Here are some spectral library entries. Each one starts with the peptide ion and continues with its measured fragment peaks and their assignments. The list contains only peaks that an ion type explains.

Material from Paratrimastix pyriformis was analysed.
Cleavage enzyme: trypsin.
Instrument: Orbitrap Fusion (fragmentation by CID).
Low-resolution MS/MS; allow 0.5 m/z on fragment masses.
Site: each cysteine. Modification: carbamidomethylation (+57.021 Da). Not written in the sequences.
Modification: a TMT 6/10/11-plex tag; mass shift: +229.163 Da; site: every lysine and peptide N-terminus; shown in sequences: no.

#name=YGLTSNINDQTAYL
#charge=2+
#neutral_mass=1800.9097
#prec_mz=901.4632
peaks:
(295.21, 429) "y2"; (467.19, 106) "y4"; (563.24, 211) "b3"; (664.29, 188) "b4"; (824.43, 270) "y7"; (865.42, 210) "b6";
(892.45, 246) "prec-H2O++"; (978.49, 492) "b7"; (1092.69, 311) "b8"; (1207.76, 186) "b9"; (1335.89, 343) "b10"; (1336.82, 65) "b10 isotope";
(1436.83, 216) "b11"; (1507.85, 999) "b12"; (1508.78, 135) "b12 isotope"
Chance of being right: 99%

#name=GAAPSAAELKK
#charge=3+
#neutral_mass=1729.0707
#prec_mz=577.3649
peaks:
(358.25, 220) "b2"; (376.31, 443) "y1"; (424.02, 724) "y3++"; (429.30, 374) "b3"; (488.55, 209) "y4++"; (523.93, 198) "y5++";
(559.49, 193) "y6++"; (571.50, 484) "prec-H2O+++"; (651.71, 999) "y8++"; (687.06, 449) "y9++"; (733.56, 214) "y2"; (884.42, 235) "b8"
Chance of being right: 99%

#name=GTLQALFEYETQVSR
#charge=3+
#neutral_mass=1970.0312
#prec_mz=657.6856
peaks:
(262.16, 276) "y2"; (350.89, 133) "b5++"; (361.24, 254) "y3"; (407.44, 313) "b6++"; (480.97, 440) "b7++"; (489.29, 204) "y4";
(545.61, 436) "b8++"; (580.06, 144) "y9++"; (590.34, 318) "y5"; (591.40, 74) "y5 isotope"; (627.07, 334) "b9++"; (629.30, 100) "b4";
(691.69, 253) "b10++"; (700.38, 299) "b5"; (701.47, 118) "b5 isotope"; (719.36, 243) "y6"; (720.36, 107) "y6 isotope"; (733.15, 157) "b11-H2O++";
(806.32, 200) "b12++"; (813.53, 417) "b6"; (814.68, 220) "b6 isotope"; (855.93, 999) "b13++"; (882.46, 292) "y7"; (883.57, 187) "y7 isotope";
(899.44, 647) "b14++"; (960.58, 141) "b7"; (1011.43, 137) "y8"; (1012.60, 107) "y8 isotope"; (1089.76, 172) "b8"; (1090.73, 129) "b8 isotope";
(1158.66, 95) "y9"; (1159.63, 73) "y9 isotope"
Chance of being right: 99%

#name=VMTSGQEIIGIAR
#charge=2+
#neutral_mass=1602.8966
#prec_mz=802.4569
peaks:
(301.31, 206) "a1"; (329.28, 360) "b1"; (416.28, 109) "y4"; (460.31, 294) "b2"; (529.31, 155) "y5"; (561.42, 266) "b3";
(642.36, 352) "y6"; (648.25, 186) "b4"; (705.21, 112) "b5"; (793.54, 888) "prec-H2O++"; (833.58, 135) "b6"; (956.58, 348) "y9";
(962.54, 693) "b7"; (1043.57, 288) "y10"; (1075.61, 342) "b8"; (1144.91, 672) "y11"; (1188.81, 296) "b9"; (1245.78, 188) "b10";
(1275.79, 999) "y12"; (1276.67, 127) "y12 isotope"; (1429.90, 174) "b12"
Chance of being right: 99%